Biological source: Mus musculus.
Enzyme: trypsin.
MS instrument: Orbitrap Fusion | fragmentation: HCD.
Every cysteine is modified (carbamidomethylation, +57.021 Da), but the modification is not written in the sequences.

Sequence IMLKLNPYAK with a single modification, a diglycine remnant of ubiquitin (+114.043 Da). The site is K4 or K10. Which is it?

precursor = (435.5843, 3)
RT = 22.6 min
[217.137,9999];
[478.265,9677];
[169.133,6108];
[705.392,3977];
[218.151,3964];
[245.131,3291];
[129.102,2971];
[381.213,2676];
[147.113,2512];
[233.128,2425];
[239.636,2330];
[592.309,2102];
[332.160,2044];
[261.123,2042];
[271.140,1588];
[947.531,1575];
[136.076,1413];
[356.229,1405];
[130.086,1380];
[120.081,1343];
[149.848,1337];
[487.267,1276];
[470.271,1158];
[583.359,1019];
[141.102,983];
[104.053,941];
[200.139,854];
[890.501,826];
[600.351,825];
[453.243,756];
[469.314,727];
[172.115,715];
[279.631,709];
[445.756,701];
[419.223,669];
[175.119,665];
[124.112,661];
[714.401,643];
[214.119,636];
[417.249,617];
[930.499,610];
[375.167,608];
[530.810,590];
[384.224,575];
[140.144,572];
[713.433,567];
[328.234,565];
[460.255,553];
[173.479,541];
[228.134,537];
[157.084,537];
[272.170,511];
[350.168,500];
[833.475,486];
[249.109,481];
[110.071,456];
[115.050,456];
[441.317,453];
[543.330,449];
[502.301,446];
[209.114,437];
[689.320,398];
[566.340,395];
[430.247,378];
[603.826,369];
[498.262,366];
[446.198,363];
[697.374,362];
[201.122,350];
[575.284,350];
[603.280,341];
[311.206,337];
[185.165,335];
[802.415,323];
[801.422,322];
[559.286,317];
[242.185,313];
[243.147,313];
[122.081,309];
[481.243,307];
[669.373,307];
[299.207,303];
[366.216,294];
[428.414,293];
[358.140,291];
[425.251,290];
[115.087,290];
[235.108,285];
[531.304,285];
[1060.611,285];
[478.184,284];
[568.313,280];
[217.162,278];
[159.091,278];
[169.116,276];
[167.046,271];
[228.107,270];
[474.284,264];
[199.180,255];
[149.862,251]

The site is K4, that is, IMLK(gg)LNPYAK. The modification must be on K4, not on K10, to fit y2 at 218.151, y4 at 478.265 and y6 at 705.392.

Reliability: confident, 99%
Ions assigned:
- Imm-M, 104.053
- y1-H2O, 129.102
- y1-NH3, 130.086
- Imm-Y, 136.076
- y1, 147.113
- y2-H2O, 200.139
- y2-NH3, 201.122
- a2, 217.137
- y2, 218.151
- int(LN), 228.134
- int(PY-CO), 233.128
- int(YA), 235.108
- y4(2+), 239.636
- b2, 245.131
- int(PY), 261.123
- int(LK(gg)-CO), 328.234
- int(PYA), 332.160
- int(LK(gg)), 356.229
- int(NPY), 375.167
- y3, 381.213
- y4-H2O, 460.255
- int(LK(gg)L), 469.314
- int(K(gg)LN), 470.271
- y4, 478.265
- int(MLK(gg)), 487.267
- y8(2+), 530.810
- y5-NH3, 575.284
- int(LK(gg)LN), 583.359
- y5, 592.309
- b4, 600.351
- y6, 705.392
- b5, 713.433
- y7-NH3, 930.499
- y7, 947.531
- y8, 1060.611